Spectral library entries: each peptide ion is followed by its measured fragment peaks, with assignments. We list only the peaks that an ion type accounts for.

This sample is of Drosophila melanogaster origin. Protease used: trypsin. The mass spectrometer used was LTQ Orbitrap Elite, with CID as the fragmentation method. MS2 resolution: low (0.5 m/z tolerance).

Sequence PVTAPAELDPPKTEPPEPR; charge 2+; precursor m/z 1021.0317
351.4 -> 3 [b4-H2O]
369.4 -> 6 [b4]
466.4 -> 3 [b5]
509.4 -> 5 [a6]
595.4 -> 35 [y5]
596.4 -> 7 [y5 13C]
666.4 -> 2 [b7]
779.6 -> 3 [b8]
825.5 -> 6 [y7]
826.7 -> 3 [y7 13C]
837.2 -> 10 [y15^2]
876.6 -> 10 [b9-H2O or b17-H2O^2]
894.6 -> 35 [b9]
895.5 -> 17 [b9 13C]
923.4 -> 13 [y17^2]
972.8 -> 5 [y18^2]
1050.7 -> 6 [y9]
1129.8 -> 2 [y10-H2O]
1130.7 -> 10 [y10-NH3]
1147.6 -> 100 [y10]
1148.7 -> 90 [y10 13C]
1262.7 -> 4 [y11]
1375.9 -> 4 [y12]
1376.8 -> 2 [y12 13C]
1446.9 -> 4 [b14]
1672.9 -> 9 [y15]
1673.9 -> 8 [y15 13C]
How sure: 99%